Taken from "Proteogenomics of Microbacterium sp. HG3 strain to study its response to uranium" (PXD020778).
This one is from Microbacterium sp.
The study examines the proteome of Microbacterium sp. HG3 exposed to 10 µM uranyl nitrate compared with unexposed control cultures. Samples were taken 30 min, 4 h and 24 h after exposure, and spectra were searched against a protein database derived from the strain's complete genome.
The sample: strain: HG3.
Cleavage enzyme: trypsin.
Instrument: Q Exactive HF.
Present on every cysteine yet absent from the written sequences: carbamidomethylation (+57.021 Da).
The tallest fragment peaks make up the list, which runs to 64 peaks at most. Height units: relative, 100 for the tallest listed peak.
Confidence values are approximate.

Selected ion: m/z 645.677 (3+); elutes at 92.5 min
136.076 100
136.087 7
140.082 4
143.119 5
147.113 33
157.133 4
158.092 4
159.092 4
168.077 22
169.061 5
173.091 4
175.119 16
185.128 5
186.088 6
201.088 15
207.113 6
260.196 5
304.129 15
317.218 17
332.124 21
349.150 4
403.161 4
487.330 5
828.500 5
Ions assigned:
ion	m/z
y1 +K	147.11
y2 +I	260.20
y3 +G	317.22
y5 +AV	487.33
b2 +QG	186.09
b3 +Y	349.15
b2-H2O	168.08
b2-NH3	169.06
b3-NH3	332.12
b4-NH3	403.16
a2	158.09
IA-CO internal	157.13
AE-CO internal	173.09
IA internal	185.13
AE internal	201.09
Y immonium	136.08
Call: QGYAETSLREIAEAVGIK
Confidence: good
Theoretical neutral mass: 1934.0109 Da
Share of listed intensity explained: 81%
Backbone bonds with an ion: 6 of 17
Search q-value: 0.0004
Measured neutral mass: 1934.009 Da
Residues the ladder does not order: Q1-G2, A4-E13, A14-V15